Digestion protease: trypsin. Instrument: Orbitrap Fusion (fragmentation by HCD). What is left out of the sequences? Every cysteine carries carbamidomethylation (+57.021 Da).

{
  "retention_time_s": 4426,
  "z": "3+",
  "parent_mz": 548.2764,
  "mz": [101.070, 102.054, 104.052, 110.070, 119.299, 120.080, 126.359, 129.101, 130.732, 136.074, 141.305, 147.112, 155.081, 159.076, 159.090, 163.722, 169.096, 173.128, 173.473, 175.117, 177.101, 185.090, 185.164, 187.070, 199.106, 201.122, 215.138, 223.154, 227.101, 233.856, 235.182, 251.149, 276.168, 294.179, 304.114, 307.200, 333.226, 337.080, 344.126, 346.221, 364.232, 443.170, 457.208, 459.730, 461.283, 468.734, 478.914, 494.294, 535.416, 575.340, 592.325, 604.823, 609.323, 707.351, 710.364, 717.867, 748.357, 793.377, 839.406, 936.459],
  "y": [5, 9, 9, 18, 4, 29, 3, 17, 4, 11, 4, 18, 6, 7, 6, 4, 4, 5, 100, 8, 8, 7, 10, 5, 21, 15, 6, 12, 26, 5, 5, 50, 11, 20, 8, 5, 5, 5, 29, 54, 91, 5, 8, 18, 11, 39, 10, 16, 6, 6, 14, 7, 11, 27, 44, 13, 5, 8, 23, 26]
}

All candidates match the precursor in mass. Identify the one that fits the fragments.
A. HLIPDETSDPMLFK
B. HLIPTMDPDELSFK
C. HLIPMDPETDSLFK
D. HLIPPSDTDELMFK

HLIPMDPETDSLFK (C). b and y ions matched in the spectrum: 5 for A, 6 for B, 13 for C and 5 for D.

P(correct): 99%
Annotation: 364.232 [b3] | 346.221 [b3-H2O] | 251.149 [b2] | 710.364 [y6] | 468.734 [y8^2+] | 120.080 [Imm-F] | 344.126 [internal-PMD] | 707.351 [b6] | 227.101 [internal-PE] | 936.459 [y8] | 839.406 [y7] | 199.106 [internal-PE-CO] | 294.179 [y2] | 110.070 [Imm-H] | 459.730 [y8-H2O^2+] | 147.112 [y1] | 129.101 [y1-H2O] | 494.294 [y4] | 201.122 [internal-SL] | 592.325 [b5] | 223.154 [a2] | 276.168 [y2-H2O] | 609.323 [y5] | 461.283 [b4] | 102.054 [Imm-E] | 104.052 [Imm-M] | 304.114 [internal-TDS] | 457.208 [internal-IPMD] | 173.128 [internal-SL-CO]